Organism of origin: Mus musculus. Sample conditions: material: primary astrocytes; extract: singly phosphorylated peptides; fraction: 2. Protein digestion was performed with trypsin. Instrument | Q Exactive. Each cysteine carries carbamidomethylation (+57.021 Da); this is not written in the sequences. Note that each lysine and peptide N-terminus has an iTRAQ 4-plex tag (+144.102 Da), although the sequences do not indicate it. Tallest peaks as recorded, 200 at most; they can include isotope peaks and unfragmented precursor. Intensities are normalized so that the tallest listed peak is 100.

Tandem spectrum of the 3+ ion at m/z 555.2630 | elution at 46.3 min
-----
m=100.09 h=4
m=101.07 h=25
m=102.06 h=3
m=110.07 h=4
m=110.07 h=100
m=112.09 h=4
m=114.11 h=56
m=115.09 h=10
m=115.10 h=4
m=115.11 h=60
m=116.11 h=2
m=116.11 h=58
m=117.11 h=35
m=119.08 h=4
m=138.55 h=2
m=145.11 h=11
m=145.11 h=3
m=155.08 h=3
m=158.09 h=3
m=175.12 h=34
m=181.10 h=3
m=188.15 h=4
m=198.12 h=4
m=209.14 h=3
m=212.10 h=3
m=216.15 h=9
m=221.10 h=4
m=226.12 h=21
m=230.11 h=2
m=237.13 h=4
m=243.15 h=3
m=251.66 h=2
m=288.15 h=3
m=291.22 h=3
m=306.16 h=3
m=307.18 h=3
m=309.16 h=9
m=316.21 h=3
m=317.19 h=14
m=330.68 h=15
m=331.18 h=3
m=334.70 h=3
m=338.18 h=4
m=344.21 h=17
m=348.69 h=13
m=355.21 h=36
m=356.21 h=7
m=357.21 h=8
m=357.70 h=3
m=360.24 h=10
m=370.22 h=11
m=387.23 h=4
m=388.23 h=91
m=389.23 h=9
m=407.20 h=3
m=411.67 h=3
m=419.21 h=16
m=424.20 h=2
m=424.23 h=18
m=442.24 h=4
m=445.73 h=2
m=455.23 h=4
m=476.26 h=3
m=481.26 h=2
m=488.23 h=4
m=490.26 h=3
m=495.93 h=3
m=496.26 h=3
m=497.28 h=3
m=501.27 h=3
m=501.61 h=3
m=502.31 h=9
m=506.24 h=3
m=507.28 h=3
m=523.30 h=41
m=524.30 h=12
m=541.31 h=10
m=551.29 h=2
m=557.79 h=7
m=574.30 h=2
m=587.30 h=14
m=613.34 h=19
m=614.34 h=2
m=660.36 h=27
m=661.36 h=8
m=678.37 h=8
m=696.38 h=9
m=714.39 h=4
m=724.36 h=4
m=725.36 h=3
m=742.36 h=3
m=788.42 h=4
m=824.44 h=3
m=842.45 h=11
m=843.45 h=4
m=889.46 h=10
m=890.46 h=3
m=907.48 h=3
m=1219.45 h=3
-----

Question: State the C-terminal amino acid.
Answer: R (arginine).

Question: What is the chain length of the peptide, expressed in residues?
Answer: The peptide has 13 residues.

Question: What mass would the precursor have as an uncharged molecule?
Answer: 1662.767 Da, obtained as 3 × (m/z − 1.00728).

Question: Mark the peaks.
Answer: 175.12 [y1]; 419.21 [y3]; 411.67 [y6^2]; 216.15 [b1]; 317.19 [b2]; 388.23 [b3]; 613.34 [b5]; 714.39 [b6]; 842.45 [b7]; 490.26 [b8^2]; 158.09 [y1-NH3]; 355.21 [y3-CH4SO]; 488.23 [y4-H3PO4]; 587.30 [y5-H3PO4]; 724.36 [y6-H3PO4]; 370.22 [b3-H2O]; 696.38 [b6-H2O]; 824.44 [b7-H2O]; 574.30 [b10-H3PO4^2]; 188.15 [a1]; 360.24 [a3]; 198.12 [internal-PQ-CO]; 209.14 [internal-HV-CO]; 212.10 [internal-QT-H2O]; 226.12 [internal-PQ]; 230.11 [internal-QT]; 237.13 [internal-HV]; 455.23 [internal-PQTQ]; 101.07 [immonium Q]; 110.07 [immonium H]; 112.09 [immonium R-NH3]; 145.11 [tag ion]; 114.11 [tag reporter]; 115.10 [tag reporter]; 115.11 [tag reporter]; 116.11 [tag reporter]; 116.11 [tag reporter]; 117.11 [tag reporter]; 356.21 [y3-CH4SO+i]; 389.23 [b3+i]; 614.34 [b5+i]; 725.36 [y6-H3PO4+i]; 843.45 [b7+i]

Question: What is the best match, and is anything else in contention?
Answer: ATAPQTQHVS(ph)PM(ox)R, confident, 99%

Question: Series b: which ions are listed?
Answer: b1, b2, b3, b5, b6, b7 and b8.